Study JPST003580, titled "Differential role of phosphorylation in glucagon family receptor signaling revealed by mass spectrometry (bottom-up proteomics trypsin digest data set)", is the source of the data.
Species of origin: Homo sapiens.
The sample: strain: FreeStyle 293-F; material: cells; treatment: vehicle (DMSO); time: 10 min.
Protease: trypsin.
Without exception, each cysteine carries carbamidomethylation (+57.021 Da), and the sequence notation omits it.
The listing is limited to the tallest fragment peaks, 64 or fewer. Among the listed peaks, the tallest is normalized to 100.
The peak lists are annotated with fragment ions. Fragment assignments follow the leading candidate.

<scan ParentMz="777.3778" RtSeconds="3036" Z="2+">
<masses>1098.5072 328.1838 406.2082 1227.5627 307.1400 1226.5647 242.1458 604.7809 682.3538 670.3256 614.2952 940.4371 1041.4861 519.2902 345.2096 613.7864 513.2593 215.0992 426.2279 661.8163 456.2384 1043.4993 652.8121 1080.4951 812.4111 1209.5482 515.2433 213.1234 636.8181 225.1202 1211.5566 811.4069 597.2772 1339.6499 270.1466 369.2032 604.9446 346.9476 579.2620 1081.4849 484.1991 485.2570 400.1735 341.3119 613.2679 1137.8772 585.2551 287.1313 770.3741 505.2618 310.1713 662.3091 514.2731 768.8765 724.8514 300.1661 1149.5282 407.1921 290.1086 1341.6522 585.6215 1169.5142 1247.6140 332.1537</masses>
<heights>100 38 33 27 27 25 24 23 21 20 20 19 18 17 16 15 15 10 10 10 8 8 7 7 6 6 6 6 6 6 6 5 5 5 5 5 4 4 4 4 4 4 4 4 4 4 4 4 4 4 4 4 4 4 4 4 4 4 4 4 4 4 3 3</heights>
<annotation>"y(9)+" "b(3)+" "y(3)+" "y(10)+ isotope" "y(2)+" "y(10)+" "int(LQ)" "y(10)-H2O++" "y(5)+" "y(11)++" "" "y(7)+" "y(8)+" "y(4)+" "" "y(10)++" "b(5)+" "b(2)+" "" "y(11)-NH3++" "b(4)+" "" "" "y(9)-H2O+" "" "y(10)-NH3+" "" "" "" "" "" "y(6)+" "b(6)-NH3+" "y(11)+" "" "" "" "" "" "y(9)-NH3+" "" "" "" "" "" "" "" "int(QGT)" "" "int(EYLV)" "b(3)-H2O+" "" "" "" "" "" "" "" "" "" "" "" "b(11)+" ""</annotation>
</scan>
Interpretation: DVLQGTEEYLVCK, probability 99%
Modifications: only the fixed ones
Bonds covered: 10 of 12
Observed mass: 1552.741 Da